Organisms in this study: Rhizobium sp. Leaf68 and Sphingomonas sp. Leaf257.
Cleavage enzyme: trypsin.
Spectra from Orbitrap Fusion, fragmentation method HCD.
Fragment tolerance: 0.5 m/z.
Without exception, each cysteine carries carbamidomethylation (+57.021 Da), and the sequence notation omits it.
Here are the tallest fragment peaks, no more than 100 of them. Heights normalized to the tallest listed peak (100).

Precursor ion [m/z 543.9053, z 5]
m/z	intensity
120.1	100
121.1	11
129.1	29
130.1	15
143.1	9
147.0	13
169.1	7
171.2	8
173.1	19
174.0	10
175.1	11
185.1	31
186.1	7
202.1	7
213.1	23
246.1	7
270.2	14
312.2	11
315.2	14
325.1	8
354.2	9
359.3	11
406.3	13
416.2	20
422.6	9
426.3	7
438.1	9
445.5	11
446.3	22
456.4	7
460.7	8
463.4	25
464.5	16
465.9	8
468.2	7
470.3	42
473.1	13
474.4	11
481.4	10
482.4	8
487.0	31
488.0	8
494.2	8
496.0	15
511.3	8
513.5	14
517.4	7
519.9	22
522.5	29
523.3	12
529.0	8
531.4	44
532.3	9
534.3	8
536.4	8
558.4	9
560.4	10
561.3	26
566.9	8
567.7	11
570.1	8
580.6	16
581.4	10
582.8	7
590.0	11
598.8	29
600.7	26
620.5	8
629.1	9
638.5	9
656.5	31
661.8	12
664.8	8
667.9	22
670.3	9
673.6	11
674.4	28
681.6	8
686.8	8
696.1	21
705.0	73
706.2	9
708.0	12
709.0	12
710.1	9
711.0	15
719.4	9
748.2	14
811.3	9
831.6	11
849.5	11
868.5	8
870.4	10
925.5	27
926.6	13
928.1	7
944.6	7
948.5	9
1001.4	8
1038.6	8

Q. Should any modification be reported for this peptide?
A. Nope.

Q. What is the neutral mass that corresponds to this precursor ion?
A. 2714.490 Da, where the mass equals 5 times (m/z − 1.00728).

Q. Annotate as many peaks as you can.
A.
ion	m/z
imm. F	120.1
y14++	705.0
b11++	531.4
y14+++	470.3
a2	185.1
y13++	656.5
y6	674.4
y9	925.5
y5	561.3
b2	213.1
y4	446.3
b10++	496.0
y9 13C	926.6
b9++	445.5
y1	175.1
y3	359.3
a6	620.5
y10	1038.6
y8	868.5
y2	246.1
b5-H2O	517.4

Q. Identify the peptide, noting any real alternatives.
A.
1. VLKGHIGLATAVFPDGTLGGHLDSLAR, probability 99%

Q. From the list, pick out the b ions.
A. b2, b9, b10 and b11.

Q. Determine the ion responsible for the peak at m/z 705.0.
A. m/z 705.0 is labelled y14++, which refers to the last 14 residues (PDGTLGGHLDSLAR), charge 2+.